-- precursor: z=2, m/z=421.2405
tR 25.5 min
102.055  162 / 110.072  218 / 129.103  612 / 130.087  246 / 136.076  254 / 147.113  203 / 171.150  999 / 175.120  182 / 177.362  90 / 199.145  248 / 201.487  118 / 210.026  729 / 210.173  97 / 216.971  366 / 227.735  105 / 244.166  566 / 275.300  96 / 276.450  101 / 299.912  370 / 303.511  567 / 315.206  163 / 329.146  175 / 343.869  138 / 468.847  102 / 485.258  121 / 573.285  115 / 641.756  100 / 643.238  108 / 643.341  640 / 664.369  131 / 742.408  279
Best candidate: VVNDVAPK - 0.90
PTMs: none
Theoretical neutral mass: 840.4705 Da
Matched intensity: 49%
Backbone bonds with an ion: 5 of 7
Neutral mass: 840.466 Da
Stretches of unproven order: N3-V5
Ions assigned: 129.103 y1-H2O, 130.087 y1-NH3, 147.113 y1, 171.150 a2, 199.145 b2, 244.166 y2, 315.206 y3, 329.146 VND internal, 643.341 y6, 742.408 y7

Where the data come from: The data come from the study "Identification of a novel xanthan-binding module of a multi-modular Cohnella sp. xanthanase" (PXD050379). Source species: Cohnella sp. Sample details: strain: 56 VKM B-36720; genome: JAZDQE000000000; material: culture supernatant (secretome); extract: in-gel tryptic digest. Digested with trypsin. Fragmentation was carried out by HCD, with Q Exactive HF as the instrument.